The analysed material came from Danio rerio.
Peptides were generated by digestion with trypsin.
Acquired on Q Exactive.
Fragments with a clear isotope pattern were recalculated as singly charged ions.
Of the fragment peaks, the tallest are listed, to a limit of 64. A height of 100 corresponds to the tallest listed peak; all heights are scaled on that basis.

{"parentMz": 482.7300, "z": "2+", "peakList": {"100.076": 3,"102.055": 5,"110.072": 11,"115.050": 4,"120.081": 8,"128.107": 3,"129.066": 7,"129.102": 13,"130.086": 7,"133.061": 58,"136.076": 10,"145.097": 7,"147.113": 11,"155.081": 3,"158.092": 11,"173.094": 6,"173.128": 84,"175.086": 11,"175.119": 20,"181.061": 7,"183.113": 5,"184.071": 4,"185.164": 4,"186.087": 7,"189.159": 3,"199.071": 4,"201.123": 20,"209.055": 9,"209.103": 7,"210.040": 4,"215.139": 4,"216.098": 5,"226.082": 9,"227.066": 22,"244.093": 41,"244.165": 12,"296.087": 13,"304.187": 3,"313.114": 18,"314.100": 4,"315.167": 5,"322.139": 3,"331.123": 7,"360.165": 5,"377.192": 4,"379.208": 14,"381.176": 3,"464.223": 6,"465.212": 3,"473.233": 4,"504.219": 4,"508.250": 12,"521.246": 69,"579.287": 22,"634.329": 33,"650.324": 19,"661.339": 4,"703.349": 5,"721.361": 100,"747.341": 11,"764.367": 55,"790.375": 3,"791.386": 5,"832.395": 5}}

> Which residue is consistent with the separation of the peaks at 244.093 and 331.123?
For a gap of 87.030, the match is serine (S), with residue mass 87.032.

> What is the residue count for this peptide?
Residue count: 8.

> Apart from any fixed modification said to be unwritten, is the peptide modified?
Yes. To report: oxidation on W7.

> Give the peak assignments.
y1: 175.12
y2: 377.19
y3: 464.22
y4: 521.25
y5: 634.33
y6: 721.36
b2: 244.09
b3: 331.12
y1-NH3: 158.09
y2-NH3: 360.17
y4-NH3: 504.22
y6-H2O: 703.35
y7-NH3: 832.40
b2-H2O: 226.08
b2-NH3: 227.07
b3-H2O: 313.11
b3-NH3: 314.10
a2: 216.10
int. SL-CO: 173.13
int. SL-H2O: 183.11
int. SL: 201.12

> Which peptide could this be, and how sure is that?
1. DQSLGSW[+15.9949]R: 0.90

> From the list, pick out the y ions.
y1, y2, y3, y4, y5 and y6.